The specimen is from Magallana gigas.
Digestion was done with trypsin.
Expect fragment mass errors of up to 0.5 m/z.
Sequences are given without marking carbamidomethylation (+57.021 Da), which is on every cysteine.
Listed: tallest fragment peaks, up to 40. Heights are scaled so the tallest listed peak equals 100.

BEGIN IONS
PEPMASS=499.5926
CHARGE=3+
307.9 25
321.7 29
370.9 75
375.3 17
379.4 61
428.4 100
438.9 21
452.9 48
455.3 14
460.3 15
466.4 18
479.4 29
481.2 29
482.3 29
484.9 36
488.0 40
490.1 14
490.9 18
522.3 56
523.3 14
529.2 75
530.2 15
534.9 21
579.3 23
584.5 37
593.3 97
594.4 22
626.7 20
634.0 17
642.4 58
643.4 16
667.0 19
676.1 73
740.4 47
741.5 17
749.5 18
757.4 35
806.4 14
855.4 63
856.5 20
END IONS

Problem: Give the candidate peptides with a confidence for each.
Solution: DKDGLIDFAEFVK
Probability: 99%

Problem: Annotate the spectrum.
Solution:
321.7,b6^2
370.9,y6^2
375.3,y3-18
379.4,b7^2
428.4,y7^2
452.9,b8^2
479.4,b9-18^2
484.9,y8^2
522.3,y4
523.3,y4+i
529.2,b5
530.2,b5+i
593.3,y5
594.4,y5+i
642.4,b6
643.4,b6+i
667.0,b12-18^2
676.1,b12^2
740.4,y6
741.5,y6+i
757.4,b7
855.4,y7
856.5,y7+i